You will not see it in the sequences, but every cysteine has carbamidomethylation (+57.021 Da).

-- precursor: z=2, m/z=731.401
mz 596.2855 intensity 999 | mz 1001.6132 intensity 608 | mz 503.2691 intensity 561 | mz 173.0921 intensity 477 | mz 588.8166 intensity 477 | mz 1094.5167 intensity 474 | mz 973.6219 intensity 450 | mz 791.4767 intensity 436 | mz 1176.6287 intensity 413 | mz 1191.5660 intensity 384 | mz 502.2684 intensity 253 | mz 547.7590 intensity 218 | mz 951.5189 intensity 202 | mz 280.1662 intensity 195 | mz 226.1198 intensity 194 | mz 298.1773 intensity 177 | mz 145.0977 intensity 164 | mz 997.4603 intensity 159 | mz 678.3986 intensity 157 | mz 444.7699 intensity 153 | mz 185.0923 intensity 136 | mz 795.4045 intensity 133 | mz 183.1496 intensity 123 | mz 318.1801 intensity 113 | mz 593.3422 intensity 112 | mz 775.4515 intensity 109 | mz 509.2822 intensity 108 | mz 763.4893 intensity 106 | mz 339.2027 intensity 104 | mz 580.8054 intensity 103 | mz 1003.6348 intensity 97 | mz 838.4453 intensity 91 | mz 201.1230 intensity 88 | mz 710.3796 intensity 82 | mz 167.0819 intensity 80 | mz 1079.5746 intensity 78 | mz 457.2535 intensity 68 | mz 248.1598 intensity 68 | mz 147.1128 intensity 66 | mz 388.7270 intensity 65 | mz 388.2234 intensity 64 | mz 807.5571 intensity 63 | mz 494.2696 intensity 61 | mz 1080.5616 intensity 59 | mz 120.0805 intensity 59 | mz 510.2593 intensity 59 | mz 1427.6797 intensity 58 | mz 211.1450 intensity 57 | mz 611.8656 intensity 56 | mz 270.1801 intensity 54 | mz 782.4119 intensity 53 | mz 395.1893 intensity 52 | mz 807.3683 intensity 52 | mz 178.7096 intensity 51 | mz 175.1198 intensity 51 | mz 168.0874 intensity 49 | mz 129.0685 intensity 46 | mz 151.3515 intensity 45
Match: TALPQLQSLDFTK
Estimated probability: 99%
Not ruled out: none
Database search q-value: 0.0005
Protein match: DNA, SC023 (AO090023000905, Q2UGB5)
Peptide ends: one end was not made by the enzyme
Stretches of unproven order: T1-A2, S8-L9, D10-F11
Peak identities: 147.1128 -> y1 +K, 248.1598 -> y2 +T, 510.2593 -> y4 +DF, 710.3796 -> y6 +SL, 838.4453 -> y7 +Q, 951.5189 -> y8 +L, 1079.5746 -> y9 +Q, 1176.6287 -> y10 +P, 588.8166 -> y10²⁺, 173.0921 -> b2 +TA, 494.2696 -> b5-NH3, 145.0977 -> a2, 339.2027 -> internal-LPQ, 120.0805 -> immonium F

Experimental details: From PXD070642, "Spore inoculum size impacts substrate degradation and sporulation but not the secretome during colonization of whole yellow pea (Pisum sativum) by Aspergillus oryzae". Organisms in this study: Lathyrus oleraceus and Aspergillus oryzae RIB40. Conditions of this sample: material: aqueous extract of colonized pea; time: 7 days; medium: whole yellow pea (solid-state fermentation). Enzymatic digestion was performed using trypsin. Tandem mass spectra were obtained on Orbitrap Exploris 480.